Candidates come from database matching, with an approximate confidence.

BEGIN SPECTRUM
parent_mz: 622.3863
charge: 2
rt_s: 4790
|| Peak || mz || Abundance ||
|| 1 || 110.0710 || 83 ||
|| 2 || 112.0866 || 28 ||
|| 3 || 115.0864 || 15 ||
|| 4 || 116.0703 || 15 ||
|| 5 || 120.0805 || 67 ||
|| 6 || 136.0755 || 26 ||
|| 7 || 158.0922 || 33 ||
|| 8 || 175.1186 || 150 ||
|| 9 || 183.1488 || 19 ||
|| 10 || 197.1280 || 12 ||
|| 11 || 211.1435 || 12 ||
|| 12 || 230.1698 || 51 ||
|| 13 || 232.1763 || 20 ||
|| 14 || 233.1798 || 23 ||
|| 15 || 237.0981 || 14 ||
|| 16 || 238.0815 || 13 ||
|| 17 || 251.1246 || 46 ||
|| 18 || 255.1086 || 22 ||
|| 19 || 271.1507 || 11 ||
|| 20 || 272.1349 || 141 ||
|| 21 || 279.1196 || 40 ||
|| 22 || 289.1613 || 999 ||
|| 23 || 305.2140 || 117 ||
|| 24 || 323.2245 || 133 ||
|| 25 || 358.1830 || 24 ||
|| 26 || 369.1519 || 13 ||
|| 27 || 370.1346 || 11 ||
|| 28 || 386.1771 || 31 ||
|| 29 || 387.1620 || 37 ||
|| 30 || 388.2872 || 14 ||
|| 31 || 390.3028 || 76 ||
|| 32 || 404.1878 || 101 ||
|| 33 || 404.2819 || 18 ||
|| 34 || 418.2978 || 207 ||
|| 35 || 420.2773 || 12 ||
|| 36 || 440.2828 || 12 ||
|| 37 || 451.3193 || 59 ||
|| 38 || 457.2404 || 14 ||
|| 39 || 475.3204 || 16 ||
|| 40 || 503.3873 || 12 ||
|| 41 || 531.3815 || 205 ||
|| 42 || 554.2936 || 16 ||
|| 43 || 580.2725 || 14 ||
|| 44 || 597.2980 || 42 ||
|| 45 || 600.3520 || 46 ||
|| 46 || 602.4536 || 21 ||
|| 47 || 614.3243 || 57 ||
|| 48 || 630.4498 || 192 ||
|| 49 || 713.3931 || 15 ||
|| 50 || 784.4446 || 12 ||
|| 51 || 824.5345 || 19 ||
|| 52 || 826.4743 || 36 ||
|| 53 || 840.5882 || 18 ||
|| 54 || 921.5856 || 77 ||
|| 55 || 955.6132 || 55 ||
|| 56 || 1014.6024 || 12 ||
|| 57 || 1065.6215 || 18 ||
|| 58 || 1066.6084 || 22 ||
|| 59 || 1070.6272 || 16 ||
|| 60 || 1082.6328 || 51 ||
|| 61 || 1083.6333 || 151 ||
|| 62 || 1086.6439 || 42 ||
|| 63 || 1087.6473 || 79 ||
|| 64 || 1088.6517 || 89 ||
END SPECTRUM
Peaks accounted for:
immonium R-NH3	112.0866
y1-NH3+	158.0922
y1+	175.1186
internal PL-CO	183.1488
internal VP	197.1280
internal PL	211.1435
y2-H2O+	271.1507
y2-NH3+	272.1349
y2+	289.1613
whole tag	305.2140
y3-H2O+	386.1771
y3-NH3+	387.1620
a1+	390.3028
y3+	404.1878
b1+	418.2978
a2+	503.3873
b2+	531.3815
y5-NH3+	597.2980
a3+	602.4536
y5+	614.3243
b3+	630.4498
y6+	713.3931
y7+	826.4743
b5+	840.5882
b6+	955.6132
Call: [TMTpro]-IIVPLN[Deamidated]NR
Confidence: high, 99%
Modified residues: a TMTpro tag on the N-terminus and deamidation on N6
Chemical formula: C50[13C]7H99N13[15N]2O15
Share of listed intensity explained: 65%
Bonds covered: 6 of 7
Species: Homo sapiens
Residues whose order the peaks leave open: P4-L5

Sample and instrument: Taxonomy: Homo sapiens. Cleaved with trypsin. The measurements used Orbitrap Exploris 480 as the mass spectrometer and HCD for fragmentation.